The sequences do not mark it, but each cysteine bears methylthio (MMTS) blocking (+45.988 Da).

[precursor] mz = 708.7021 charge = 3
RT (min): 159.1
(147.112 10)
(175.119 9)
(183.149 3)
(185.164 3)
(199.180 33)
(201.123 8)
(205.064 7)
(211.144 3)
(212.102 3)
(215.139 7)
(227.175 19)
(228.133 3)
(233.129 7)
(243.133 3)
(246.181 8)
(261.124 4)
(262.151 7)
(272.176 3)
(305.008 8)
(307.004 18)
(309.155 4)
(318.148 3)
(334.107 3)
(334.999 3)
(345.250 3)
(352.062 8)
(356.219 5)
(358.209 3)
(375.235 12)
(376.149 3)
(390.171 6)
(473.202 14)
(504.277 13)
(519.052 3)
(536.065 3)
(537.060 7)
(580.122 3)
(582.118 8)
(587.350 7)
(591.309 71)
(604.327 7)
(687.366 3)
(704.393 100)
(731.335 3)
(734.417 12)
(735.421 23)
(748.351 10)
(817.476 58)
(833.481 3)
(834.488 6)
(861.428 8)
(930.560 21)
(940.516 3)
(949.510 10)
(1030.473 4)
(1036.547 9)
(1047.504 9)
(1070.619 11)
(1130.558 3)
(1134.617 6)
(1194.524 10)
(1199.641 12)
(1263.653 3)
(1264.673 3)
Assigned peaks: 175.119 -> y1 +R, 262.151 -> y2 +S, 375.235 -> y3 +L, 504.277 -> y4 +E, 591.309 -> y5 +S, 704.393 -> y6 +L, 817.476 -> y7 +L, 930.560 -> y8 +I, 1134.617 -> y10 +GM[Oxidation], 1263.653 -> y11 +E, 227.175 -> b2 +LL, 356.219 -> b3 +E, 748.351 -> b6 +YDN, 861.428 -> b7 +I, 1047.504 -> b9 +EG, 1194.524 -> b10 +M[Oxidation], 358.209 -> y3-NH3, 687.366 -> y6-NH3, 1070.619 -> y10-CH4SO, 1030.473 -> b9-NH3, 199.180 -> a2, 201.123 -> int. LS, 205.064 -> int. GM[Oxidation], 215.139 -> int. LE-CO, 228.133 -> int. NI, 243.133 -> int. LE, 318.148 -> int. GM[Oxidation]I, 334.107 -> int. EGM[Oxidation]
Assignment: LLEYDNIEGM[Oxidation]ILLSELSR, 99%
Modifications: oxidation on M10 | Error: +1.2 ppm | Intensity explained: 66% | Bonds covered: 14 of 17 | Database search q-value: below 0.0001 | Protein match: Eukaryotic translation initiation factor 2 subunit alpha (SUI2, P20459) | Protein positions: 36-53 | Observed mass: 2123.084 Da

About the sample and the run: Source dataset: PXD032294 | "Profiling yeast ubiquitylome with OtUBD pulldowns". The biological material was derived from Saccharomyces cerevisiae. Protease for the digest: trypsin. MS instrument: Q Exactive.